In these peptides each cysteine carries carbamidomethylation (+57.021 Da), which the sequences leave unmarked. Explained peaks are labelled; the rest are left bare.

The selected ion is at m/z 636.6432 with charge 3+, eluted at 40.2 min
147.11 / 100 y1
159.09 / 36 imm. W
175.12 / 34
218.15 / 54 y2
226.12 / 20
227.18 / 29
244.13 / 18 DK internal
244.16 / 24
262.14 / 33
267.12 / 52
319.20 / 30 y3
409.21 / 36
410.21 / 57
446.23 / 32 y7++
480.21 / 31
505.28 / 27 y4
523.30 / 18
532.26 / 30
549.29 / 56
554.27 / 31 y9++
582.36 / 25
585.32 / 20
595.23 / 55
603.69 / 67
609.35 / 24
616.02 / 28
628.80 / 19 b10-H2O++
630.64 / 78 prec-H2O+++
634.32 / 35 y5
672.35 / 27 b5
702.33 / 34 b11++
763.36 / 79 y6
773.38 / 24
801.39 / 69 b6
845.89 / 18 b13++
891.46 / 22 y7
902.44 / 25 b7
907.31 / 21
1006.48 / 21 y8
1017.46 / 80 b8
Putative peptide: WRELSETDKEEWTAK
Probability: 99%
Not ruled out: none
Elemental formula: C84H126N22O29
Monoisotopic mass: 1906.9061 Da
Error: +0.9 ppm
Intensity explained: 55%
Bonds covered: 10 of 14
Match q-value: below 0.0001
From protein: High mobility group protein (HMG, D8LKV0)
Protein positions: 93-107
Neutral mass: 1906.908 Da

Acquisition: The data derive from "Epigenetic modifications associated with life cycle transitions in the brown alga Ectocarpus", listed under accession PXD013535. The sample was sourced from Ectocarpus siliculosus. Enzyme used for proteolysis: trypsin. The mass spectrometer used was Q Exactive HF-X, with HCD as the fragmentation method.